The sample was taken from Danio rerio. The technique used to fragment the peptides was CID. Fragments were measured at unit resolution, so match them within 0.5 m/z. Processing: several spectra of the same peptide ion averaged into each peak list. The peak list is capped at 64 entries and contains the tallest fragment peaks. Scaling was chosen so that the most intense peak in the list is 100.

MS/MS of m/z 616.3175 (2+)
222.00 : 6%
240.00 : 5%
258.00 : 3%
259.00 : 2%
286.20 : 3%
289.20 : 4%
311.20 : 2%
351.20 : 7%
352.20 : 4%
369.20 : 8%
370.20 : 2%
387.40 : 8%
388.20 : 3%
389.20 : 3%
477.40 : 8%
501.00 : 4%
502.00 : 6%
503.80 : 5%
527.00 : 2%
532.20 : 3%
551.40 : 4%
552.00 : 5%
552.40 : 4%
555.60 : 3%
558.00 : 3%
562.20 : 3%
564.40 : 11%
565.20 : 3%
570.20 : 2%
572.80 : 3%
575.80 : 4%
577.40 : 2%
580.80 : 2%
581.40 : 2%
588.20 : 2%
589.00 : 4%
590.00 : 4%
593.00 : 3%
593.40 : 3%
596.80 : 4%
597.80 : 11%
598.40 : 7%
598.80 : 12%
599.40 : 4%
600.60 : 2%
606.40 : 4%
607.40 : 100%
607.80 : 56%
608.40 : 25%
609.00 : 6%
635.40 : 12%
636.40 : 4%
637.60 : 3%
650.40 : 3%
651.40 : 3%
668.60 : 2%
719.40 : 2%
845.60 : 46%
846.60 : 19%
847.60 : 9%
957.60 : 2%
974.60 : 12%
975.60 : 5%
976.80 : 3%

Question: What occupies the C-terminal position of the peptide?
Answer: R (arginine).

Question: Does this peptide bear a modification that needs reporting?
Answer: No, none.

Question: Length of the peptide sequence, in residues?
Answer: Peptide length = 11 residues.

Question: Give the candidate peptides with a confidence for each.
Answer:
1. EKEPIASSTNR (confidence 99%)

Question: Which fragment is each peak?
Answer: 607.40 (p-H2O++), 845.60 (y8), 846.60 (y8 13C), 974.60 (y9), 635.40 (y6), 564.40 (y5), 387.40 (b3), 477.40 (y4), 975.60 (y9 13C), 289.20 (y2), 636.40 (y6 13C), 651.40 (b6-NH3), 650.40 (b6-H2O), 388.20 (b3 13C), 957.60 (y9-NH3), 668.60 (b6)

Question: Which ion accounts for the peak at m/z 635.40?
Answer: Peak at m/z 635.40, assigned y6: the last 6 residues (ASSTNR), charge 1+.

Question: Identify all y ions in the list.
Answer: y2, y4, y5, y6, y8 and y9.